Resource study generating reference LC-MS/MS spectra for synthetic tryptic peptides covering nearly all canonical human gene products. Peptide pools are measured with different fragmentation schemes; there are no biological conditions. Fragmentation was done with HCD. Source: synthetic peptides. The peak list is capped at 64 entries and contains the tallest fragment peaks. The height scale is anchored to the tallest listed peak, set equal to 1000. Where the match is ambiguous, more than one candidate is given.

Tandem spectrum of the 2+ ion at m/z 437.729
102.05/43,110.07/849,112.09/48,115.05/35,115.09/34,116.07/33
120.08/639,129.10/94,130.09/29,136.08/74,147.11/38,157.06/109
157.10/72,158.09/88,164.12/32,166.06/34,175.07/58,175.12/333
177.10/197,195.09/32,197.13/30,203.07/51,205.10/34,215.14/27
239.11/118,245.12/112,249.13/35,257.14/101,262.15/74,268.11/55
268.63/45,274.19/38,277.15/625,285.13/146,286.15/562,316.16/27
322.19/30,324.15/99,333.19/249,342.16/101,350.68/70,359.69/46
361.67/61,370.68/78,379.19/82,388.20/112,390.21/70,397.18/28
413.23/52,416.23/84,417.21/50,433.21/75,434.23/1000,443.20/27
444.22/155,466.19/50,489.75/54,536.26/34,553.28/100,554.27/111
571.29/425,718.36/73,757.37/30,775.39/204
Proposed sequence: VGFHTASR (0.99)
Modified residues: none
Formula: C38H59N13O11
Intensity explained: 81%
Bonds covered: 7 of 7
Measured neutral mass: 873.443 Da
Identified fragments:
| m/z | ion |
|---|---|
| 434.23 | y4 |
| 110.07 | immonium H |
| 120.08 | immonium F |
| 277.15 | y5-H2O²⁺ |
| 286.15 | y5²⁺ |
| 571.29 | y5 |
| 175.12 | y1 |
| 333.19 | y3 |
| 775.39 | y7 |
| 177.10 | int(GF-CO) |
| 285.13 | int(FH) |
| 239.11 | int(HT) |
| 245.12 | y2-NH3 |
| 388.20 | y7²⁺ |
| 554.27 | y5-NH3 |
| 257.14 | int(FH-CO) |
| 342.16 | int(GFH) |
| 553.28 | y5-H2O |
| 129.10 | a2 |
| 158.09 | y1-NH3 |
| 416.23 | y4-H2O |
| 379.19 | y7-H2O²⁺ |
| 262.15 | y2 |
| 718.36 | y6 |
| 157.10 | b2 |
| 350.68 | b7²⁺ |
| 417.21 | y4-NH3 |
| 112.09 | immonium R-NH3 |
| 359.69 | y6²⁺ |
| 205.10 | int(GF) |
| 757.37 | y7-H2O |
| 397.18 | int(HTAS) |
| 316.16 | y3-NH3 |
| 443.20 | int(GFHT) |